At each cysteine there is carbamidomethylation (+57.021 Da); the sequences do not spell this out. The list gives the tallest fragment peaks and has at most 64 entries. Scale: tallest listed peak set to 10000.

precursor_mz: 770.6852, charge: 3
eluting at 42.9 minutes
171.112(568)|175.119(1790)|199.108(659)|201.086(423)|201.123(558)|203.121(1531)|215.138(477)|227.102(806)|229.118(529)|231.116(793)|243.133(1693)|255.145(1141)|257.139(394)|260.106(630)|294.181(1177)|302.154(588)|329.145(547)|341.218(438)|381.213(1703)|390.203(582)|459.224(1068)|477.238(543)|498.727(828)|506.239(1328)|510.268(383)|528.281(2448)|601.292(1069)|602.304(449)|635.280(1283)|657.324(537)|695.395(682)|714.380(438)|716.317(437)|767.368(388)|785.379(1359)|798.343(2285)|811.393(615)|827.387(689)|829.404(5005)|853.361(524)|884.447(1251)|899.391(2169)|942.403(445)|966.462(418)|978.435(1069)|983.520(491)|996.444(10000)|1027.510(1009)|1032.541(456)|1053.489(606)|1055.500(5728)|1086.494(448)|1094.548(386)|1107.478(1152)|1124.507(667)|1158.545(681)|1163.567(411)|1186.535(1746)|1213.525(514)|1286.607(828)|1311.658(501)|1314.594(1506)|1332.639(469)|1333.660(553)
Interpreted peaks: {"int PT-CO": 171.112, "y1+": 175.119, "int PT": 199.108, "int AE": 201.086, "a2+": 201.123, "int TL": 215.138, "int PE": 227.102, "b2+": 229.118, "int MQ": 260.106, "y8++": 498.727, "y4+": 506.239, "y5+": 635.280, "b6+": 714.380, "y6+": 798.343, "b7-H2O+": 811.393, "b7+": 829.404, "y7+": 899.391, "y8-H2O+": 978.435, "y8+": 996.444, "a9+": 1027.510, "b9+": 1055.500, "y9-NH3+": 1107.478, "y9+": 1124.507, "a10+": 1158.545, "b10+": 1186.535, "a11+": 1286.607, "b11+": 1314.594}
Peptide matches: {"LDTLRDDPEMQPTYEMAER": "99%"}
Mods: none
Elemental formula: C96H152N26O36S2
Theoretical neutral mass: 2309.0304 Da
Share of listed intensity explained: 61%
Bond coverage: 11 of 18
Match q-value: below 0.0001
Precursor neutral mass: 2309.034 Da

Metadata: The sample was obtained from Ovis aries. Sample conditions: strain: hair sheep. Digestion: trypsin. Data acquired on Q Exactive Plus.